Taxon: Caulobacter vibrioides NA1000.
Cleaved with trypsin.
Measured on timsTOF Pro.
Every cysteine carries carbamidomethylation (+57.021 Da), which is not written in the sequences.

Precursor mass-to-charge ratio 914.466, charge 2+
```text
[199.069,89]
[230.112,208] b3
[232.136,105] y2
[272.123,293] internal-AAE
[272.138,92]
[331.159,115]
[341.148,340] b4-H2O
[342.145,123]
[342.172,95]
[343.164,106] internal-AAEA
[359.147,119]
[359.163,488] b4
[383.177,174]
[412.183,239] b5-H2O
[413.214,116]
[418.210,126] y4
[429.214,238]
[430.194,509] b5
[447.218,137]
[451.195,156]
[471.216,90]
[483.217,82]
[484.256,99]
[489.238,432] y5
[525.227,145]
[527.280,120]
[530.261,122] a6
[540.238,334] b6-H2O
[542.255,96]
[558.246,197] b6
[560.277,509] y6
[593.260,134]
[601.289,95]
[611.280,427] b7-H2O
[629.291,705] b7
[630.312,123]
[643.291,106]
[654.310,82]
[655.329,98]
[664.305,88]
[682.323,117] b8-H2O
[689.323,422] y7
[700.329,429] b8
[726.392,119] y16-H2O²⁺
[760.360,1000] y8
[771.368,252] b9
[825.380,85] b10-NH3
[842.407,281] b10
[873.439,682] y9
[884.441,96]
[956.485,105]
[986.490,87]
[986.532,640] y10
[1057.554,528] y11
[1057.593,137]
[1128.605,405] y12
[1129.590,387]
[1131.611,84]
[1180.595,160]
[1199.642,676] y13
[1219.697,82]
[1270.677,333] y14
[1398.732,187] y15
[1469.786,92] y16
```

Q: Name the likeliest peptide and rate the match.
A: SAAEAQAAAALLAEAAADGR
Confidence: confident
Competing matches: none close